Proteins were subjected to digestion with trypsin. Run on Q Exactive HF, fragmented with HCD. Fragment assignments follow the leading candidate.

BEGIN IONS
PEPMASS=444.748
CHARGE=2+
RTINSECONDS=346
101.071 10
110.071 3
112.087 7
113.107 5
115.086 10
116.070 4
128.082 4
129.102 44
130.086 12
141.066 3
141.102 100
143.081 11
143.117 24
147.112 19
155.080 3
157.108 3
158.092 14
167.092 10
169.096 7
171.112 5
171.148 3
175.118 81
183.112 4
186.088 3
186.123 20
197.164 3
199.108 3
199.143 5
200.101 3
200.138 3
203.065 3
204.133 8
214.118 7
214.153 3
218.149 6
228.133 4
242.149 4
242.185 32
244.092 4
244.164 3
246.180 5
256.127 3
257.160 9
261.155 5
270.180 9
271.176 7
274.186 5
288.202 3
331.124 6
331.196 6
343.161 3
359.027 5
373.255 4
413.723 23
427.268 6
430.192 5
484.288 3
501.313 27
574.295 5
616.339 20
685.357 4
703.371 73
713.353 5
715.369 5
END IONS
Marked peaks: 101.07 [immonium Q] | 112.09 [immonium R-17] | 157.11 [y1-18] | 158.09 [y1-17] | 175.12 [y1] | 186.12 [b1] | 256.13 [b2-17] | 257.16 [y2-17] | 274.19 [y2] | 331.12 [SDQ internal] | 343.16 [DQV internal] | 373.26 [y3] | 430.19 [SDQV internal] | 484.29 [y4-17] | 501.31 [y4] | 616.34 [y5] | 685.36 [y6-18] | 703.37 [y6]
Top hit: [Carbamidomethyl]-KSDQVVR
Certainty: 0.75
Next best: K[Carbamidomethyl]SDQVVR 0.10
Same sequence; the site is what is uncertain.
Measured neutral mass: 887.481 Da